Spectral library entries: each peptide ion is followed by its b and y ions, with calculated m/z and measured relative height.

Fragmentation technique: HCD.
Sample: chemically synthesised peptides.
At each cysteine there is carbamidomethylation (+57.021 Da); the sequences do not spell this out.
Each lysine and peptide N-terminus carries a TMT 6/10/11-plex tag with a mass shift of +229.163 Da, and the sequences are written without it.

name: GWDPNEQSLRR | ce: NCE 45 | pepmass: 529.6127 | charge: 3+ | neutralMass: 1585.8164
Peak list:
    175.119 (500) "y1"
    222.656 (10) "y3++"
    266.172 (10) "y4++"
    287.192 (230) "b1"
    330.201 (60) "y5++"
    331.220 (10) "y2"
    394.722 (20) "y6++"
    451.744 (40) "y7++"
    473.271 (180) "b2"
    500.270 (310) "y8++"
    531.336 (30) "y4"
    588.298 (1000) "b3"
    659.395 (20) "y5"
    685.351 (30) "b4"
    788.437 (20) "y6"
    799.394 (60) "b5"
    902.480 (20) "y7"
    928.436 (10) "b6"
    999.533 (10) "y8"

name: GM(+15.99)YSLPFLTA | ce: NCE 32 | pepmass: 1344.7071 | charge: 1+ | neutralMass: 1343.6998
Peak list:
    287.192 (68) "b1"
    304.187 (17) "y3"
    434.227 (136) "b2"
    548.308 (186) "y5"
    597.290 (186) "b3"
    661.392 (51) "y6"
    684.322 (915) "b4"
    797.406 (1000) "b5"
    894.459 (34) "b6"
    1041.528 (186) "b7"
    1154.612 (153) "b8"
    1255.659 (51) "b9"

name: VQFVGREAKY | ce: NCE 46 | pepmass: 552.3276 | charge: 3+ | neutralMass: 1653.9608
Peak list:
    182.081 (30) "y1"
    329.239 (460) "b1"
    448.264 (20) "y5++"
    457.297 (1000) "b2"
    458.782 (50) "b6++"
    476.774 (20) "y6++"
    523.303 (30) "b7++"
    526.309 (10) "y7++"
    539.339 (170) "y2"
    558.822 (10) "b8++"
    599.843 (10) "y8++"
    604.366 (510) "b3"
    610.376 (200) "y3"
    663.872 (40) "y9++"
    703.434 (150) "b4"
    739.419 (140) "y4"
    760.456 (80) "b5"
    952.541 (30) "y6"
    1116.636 (30) "b8"

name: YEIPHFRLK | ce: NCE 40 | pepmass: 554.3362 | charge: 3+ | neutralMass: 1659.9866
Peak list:
    323.234 (30) "y3++"
    376.276 (540) "y1"
    393.234 (190) "b1"
    396.768 (80) "y4++"
    435.240 (150) "b5++"
    465.298 (30) "y5++"
    489.360 (400) "y2"
    508.774 (30) "b6++"
    513.824 (410) "y6++"
    522.276 (1000) "b2"
    570.366 (270) "y7++"
    586.824 (70) "b7++"
    634.887 (90) "y8++"
    635.360 (970) "b3"
    643.366 (20) "b8++"
    645.461 (50) "y3"
    732.413 (90) "b4"
    792.529 (50) "y4"
    929.588 (40) "y5"
    1016.540 (40) "b6"
    1026.641 (360) "y6"
    1139.725 (30) "y7"
    1268.768 (30) "y8"

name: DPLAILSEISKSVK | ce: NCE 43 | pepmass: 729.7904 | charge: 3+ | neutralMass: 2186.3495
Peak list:
    345.197 (1000) "b1"
    376.276 (260) "y1"
    442.250 (80) "b2"
    460.321 (40) "y4++"
    475.344 (90) "y2"
    503.837 (90) "y5++"
    555.334 (150) "b3"
    560.379 (130) "y6++"
    562.376 (190) "y3"
    624.900 (40) "y7++"
    626.371 (410) "b4"
    668.416 (80) "y8++"
    724.958 (110) "y9++"
    739.455 (220) "b5"
    781.500 (60) "y10++"
    813.498 (30) "b11++"
    817.019 (80) "y11++"
    852.539 (100) "b6"
    857.014 (20) "b12++"
    873.561 (20) "y12++"
    906.548 (20) "b13++"
    919.634 (30) "y4"
    922.087 (150) "y13++"
    939.571 (30) "b7"
    1006.666 (100) "y5"
    1068.614 (40) "b8"
    1119.750 (40) "y6"
    1181.698 (30) "b9"
    1248.793 (20) "y7"
    1335.825 (50) "y8"
    1448.909 (30) "y9"

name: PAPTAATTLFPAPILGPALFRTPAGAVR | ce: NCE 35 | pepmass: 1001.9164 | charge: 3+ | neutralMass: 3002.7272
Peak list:
    175.119 (320) "y1"
    274.187 (20) "y2"
    327.223 (20) "b1"
    398.260 (620) "b2"
    402.246 (20) "y4"
    570.336 (90) "y6"
    596.361 (80) "b4"
    628.367 (50) "y12++"
    656.878 (40) "y13++"
    667.398 (130) "b5"
    671.383 (60) "y7"
    713.420 (30) "y14++"
    738.435 (150) "b6"
    818.488 (160) "y16++"
    827.485 (20) "y8"
    839.482 (120) "b7"
    902.533 (330) "y18++"
    940.530 (190) "b8"
    974.553 (40) "y9"
    976.067 (160) "y19++"
    1032.609 (100) "y20++"
    1053.614 (290) "b9"
    1083.133 (90) "y21++"
    1133.657 (200) "y22++"
    1169.176 (190) "y23++"
    1200.683 (330) "b10"
    1204.694 (130) "y24++"
    1217.707 (30) "b22++"
    1255.218 (60) "y25++"
    1255.727 (130) "y12"
    1303.745 (1000) "y26++"
    1312.748 (60) "y13"
    1339.263 (120) "y27++"
    1365.781 (100) "b26++"
    1368.772 (110) "b12"
    1415.315 (140) "b27++"
    1425.833 (250) "y14"
    1804.059 (40) "y18"

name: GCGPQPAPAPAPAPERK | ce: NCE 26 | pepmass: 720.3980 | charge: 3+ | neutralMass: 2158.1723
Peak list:
    266.692 (100) "y2++"
    287.192 (60) "b1"
    376.276 (100) "y1"
    379.740 (40) "y4++"
    447.222 (140) "b2"
    463.785 (200) "y6++"
    499.303 (20) "y7++"
    504.244 (450) "b3"
    532.377 (40) "y2"
    547.830 (480) "y8++"
    583.348 (40) "y9++"
    601.297 (30) "b4"
    631.875 (530) "y10++"
    667.393 (50) "y11++"
    715.919 (350) "y12++"
    729.355 (1000) "b5"
    758.472 (70) "y4"
    779.949 (10) "y13++"
    826.408 (40) "b6"
    828.475 (60) "y14++"
    829.509 (30) "y5"
    856.986 (80) "y15++"
    892.459 (30) "b16++"
    897.445 (480) "b7"
    926.562 (300) "y6"
    937.001 (40) "y16++"
    997.599 (80) "y7"
    1065.535 (190) "b9"
    1094.652 (450) "y8"
    1162.588 (10) "b10"
    1165.689 (100) "y9"
    1233.625 (50) "b11"
    1262.742 (510) "y10"
    1333.779 (40) "y11"
    1430.832 (110) "y12"
    1558.890 (10) "y13"
    1627.810 (10) "b15"

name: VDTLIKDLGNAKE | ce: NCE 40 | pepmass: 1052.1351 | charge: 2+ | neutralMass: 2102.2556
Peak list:
    329.239 (290) "b1"
    444.266 (1000) "b2"
    505.318 (280) "y2"
    545.313 (640) "b3"
    576.355 (270) "y3"
    622.387 (250) "b7++"
    658.397 (740) "b4"
    666.898 (110) "y8++"
    690.398 (160) "y4"
    707.440 (40) "b9++"
    723.440 (70) "y9++"
    747.420 (320) "y5"
    764.461 (80) "b10++"
    771.481 (400) "b5"
    779.982 (40) "y10++"
    799.980 (50) "b11++"
    830.506 (190) "y11++"
    860.504 (630) "y6"
    975.531 (250) "y7"
    978.608 (60) "b12++"
    1128.739 (130) "b6"
    1243.766 (410) "b7"
    1332.789 (90) "y8"
    1356.850 (70) "b8"
    1445.873 (50) "y9"

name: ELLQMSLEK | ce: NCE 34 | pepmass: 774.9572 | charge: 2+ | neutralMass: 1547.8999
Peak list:
    359.213 (1000) "b1"
    376.276 (980) "y1"
    472.297 (930) "b2"
    505.318 (430) "y2"
    585.381 (890) "b3"
    618.402 (250) "y3"
    705.434 (720) "y4"
    713.440 (790) "b4"
    836.475 (590) "y5"
    844.480 (400) "b5"
    931.512 (210) "b6"
    964.534 (500) "y6"
    1044.596 (110) "b7"
    1077.618 (330) "y7"
    1173.639 (240) "b8"
    1190.702 (240) "y8"

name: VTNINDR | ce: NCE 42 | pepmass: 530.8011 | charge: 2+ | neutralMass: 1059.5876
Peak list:
    175.119 (1000) "y1"
    290.146 (60) "y2"
    329.239 (210) "b1"
    404.189 (30) "y3"
    430.286 (140) "b2"
    517.273 (40) "y4"
    544.329 (500) "b3"
    631.316 (40) "y5"
    657.413 (90) "b4"
    732.363 (190) "y6"
    771.456 (50) "b5"

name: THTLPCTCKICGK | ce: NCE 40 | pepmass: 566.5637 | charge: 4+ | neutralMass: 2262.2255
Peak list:
    234.642 (600) "b2++"
    285.166 (800) "b3++"
    297.168 (30) "y3++"
    331.218 (390) "b1"
    341.708 (60) "b4++"
    376.276 (180) "y1"
    433.297 (460) "y2"
    468.277 (990) "b2"
    527.949 (100) "y9+++"
    532.339 (260) "y5++"
    569.324 (910) "b3"
    593.328 (850) "y3"
    612.354 (410) "y6++"
    662.878 (740) "y7++"
    682.409 (390) "b4"
    706.412 (310) "y4"
    742.893 (690) "y8++"
    791.419 (1000) "y9++"
    847.961 (30) "y10++"
    1063.670 (20) "y5"
    1223.700 (30) "y6"
    1324.748 (20) "y7"

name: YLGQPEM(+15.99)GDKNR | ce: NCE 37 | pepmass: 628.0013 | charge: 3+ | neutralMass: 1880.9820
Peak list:
    175.119 (268) "y1"
    289.162 (54) "y2"
    323.714 (857) "y3++"
    381.227 (71) "y4++"
    393.234 (428) "b1"
    409.738 (179) "y5++"
    483.255 (125) "y6++"
    506.318 (322) "b2"
    563.339 (393) "b3"
    596.303 (107) "y8++"
    646.420 (125) "y3"
    688.843 (71) "y10++"
    691.398 (1000) "b4"
    745.385 (107) "y11++"
    761.447 (18) "y4"
    797.421 (18) "b10++"
    818.468 (89) "y5"
    854.442 (89) "b11++"
    917.493 (232) "b6"
    1191.599 (36) "y8"
    1236.577 (18) "b9"
    1489.763 (18) "y11"

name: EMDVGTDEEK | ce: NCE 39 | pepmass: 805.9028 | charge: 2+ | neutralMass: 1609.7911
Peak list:
    359.213 (410) "b1"
    376.276 (350) "y1"
    490.253 (160) "b2"
    505.318 (170) "y2"
    605.280 (1000) "b3"
    634.361 (310) "y3"
    704.349 (180) "b4"
    749.388 (90) "y4"
    761.370 (90) "b5"
    850.436 (70) "y5"
    862.418 (50) "b6"
    907.457 (220) "y6"
    977.445 (230) "b7"
    1006.525 (200) "y7"
    1106.487 (90) "b8"
    1121.552 (70) "y8"
    1235.530 (80) "b9"
    1252.593 (80) "y9"